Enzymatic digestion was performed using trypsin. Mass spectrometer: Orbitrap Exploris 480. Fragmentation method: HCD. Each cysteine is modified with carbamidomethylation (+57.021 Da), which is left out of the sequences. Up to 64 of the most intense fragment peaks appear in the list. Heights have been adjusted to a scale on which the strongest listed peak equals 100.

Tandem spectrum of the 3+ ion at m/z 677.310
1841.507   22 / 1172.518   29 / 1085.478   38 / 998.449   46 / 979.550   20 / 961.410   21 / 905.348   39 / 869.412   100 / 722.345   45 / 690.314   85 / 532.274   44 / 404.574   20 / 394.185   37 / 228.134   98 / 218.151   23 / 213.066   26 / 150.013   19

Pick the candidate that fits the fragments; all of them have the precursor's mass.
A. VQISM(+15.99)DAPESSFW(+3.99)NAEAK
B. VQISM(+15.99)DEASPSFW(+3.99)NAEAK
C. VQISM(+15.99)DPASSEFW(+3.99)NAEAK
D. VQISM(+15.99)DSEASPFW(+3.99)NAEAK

Option C: VQISM(+15.99)DPASSEFW(+3.99)NAEAK. Number of matched b and y ions: 7 for A, 6 for B, 9 for C and 6 for D.

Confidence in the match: 0.90
Peak assignments:
869.412	y7
228.134	b2
690.314	b6
998.449	y8
722.345	y6
532.274	y5
1085.478	y9
1172.518	y10
218.151	y2